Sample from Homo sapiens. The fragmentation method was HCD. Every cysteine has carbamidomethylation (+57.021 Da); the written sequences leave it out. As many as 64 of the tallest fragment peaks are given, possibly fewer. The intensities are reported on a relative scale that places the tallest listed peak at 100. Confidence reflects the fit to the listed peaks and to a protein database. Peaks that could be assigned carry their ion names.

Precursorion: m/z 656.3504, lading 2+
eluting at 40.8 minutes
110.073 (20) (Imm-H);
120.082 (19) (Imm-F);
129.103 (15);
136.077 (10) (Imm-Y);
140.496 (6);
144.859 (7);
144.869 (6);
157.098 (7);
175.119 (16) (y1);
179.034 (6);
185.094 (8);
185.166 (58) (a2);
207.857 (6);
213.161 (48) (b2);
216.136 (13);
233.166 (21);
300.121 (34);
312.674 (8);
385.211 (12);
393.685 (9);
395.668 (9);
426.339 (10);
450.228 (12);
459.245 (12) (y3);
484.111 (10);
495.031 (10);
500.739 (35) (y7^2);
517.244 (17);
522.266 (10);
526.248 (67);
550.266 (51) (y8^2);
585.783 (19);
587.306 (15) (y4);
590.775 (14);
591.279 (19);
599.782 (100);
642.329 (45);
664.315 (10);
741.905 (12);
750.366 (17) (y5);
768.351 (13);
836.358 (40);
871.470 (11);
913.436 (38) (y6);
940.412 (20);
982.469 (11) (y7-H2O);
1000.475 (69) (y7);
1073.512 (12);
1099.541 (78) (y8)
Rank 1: LVVSYYQFHR (prob. 0.99)
Modified residues: none
Calculated mass: 1310.6772 Da
Precursor mass error: +6.9 ppm
Matched intensity: 45%
Cleavages seen: 7 of 9
From protein: Sulfotransferase 4A1 (SULT4A1, Q9BR01)
Species: Homo sapiens
Order not fixed by the main ion series: L1-V2, F8-H9